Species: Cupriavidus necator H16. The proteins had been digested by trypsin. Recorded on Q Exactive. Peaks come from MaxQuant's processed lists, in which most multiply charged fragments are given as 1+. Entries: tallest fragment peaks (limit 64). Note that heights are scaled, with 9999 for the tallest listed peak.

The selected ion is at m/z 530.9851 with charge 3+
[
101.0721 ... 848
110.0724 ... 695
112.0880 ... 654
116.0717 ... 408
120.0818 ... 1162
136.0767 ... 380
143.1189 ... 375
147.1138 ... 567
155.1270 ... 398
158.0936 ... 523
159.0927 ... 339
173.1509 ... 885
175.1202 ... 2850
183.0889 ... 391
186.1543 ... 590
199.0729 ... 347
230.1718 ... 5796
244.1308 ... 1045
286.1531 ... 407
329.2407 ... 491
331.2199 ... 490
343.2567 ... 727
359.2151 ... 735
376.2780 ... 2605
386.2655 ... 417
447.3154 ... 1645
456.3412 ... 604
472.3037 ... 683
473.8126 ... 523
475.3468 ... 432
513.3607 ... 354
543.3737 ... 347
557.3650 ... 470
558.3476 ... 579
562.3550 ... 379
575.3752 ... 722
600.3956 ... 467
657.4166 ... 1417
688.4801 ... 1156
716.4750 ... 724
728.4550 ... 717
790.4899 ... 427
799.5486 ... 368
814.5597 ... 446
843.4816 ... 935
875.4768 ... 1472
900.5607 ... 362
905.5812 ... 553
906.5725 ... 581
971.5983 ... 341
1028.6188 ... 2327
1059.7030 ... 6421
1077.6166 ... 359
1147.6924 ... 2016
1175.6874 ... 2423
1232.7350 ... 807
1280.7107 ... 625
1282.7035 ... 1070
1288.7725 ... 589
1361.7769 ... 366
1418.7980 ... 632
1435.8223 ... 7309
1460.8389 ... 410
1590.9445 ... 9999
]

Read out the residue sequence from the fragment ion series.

Precursor record: m/z 530.9851 | charge 3+ | neutral mass 1589.933 Da.

y-ion series, C-terminus onward, starting at 19.018 (water plus a proton):
y1 175.1202: +156.1024 = R
y(n) 875.4768: +700.3566 = a stretch that the mass alone does not identify
y(n) 1232.7350: +357.2582 = K(+229.16)
Last y ion to whole peptide (MH+): 358.21 = E with the terminal +229.16

Start at 1.007 (a proton) and follow the b series from the N-terminus:
b1 359.2151: +358.2078 = E with the terminal +229.16
b2 716.4750: +357.2599 = K(+229.16)
b4 900.5607: +184.0857 = perhaps P + S (order unknown)
b5 971.5983: +71.0376 = A
b6 1028.6188: +57.0205 = G
b7 1175.6874: +147.0686 = F
b8 1288.7725: +113.0851 = L/I
Last b ion to whole peptide (MH+, less water): 284.16 = perhaps Q + R (order unknown)

Between the cleavages of b 1288.7725 and y 175.1202, by the precursor mass: 128.06 = Q

Sequence with mass gaps: (tmt)-EK(tmt)<gap 184.0857>AGFLQR. L = Leu or Ile.

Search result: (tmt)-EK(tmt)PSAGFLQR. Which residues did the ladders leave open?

PS accounts for the 184.0857 gap (calc. 184.085).
Calculated mass 1589.930 Da; observed 1589.933 Da.

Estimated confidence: secure
Peaks accounted for: 101.0721 [Q immonium]; 112.0880 [R-NH3 immonium]; 120.0818 [F immonium]; 158.0936 [y1-NH3]; 175.1202 [y1]; 230.1718 [whole tag]; 286.1531 [y2-NH3]; 331.2199 [a1]; 359.2151 [b1]; 688.4801 [a2]; 716.4750 [b2]; 875.4768 [y8]; 900.5607 [b4]; 971.5983 [b5]; 1028.6188 [b6]; 1147.6924 [a7]; 1175.6874 [b7]; 1232.7350 [y9]; 1288.7725 [b8]; 1590.9445 [precursor]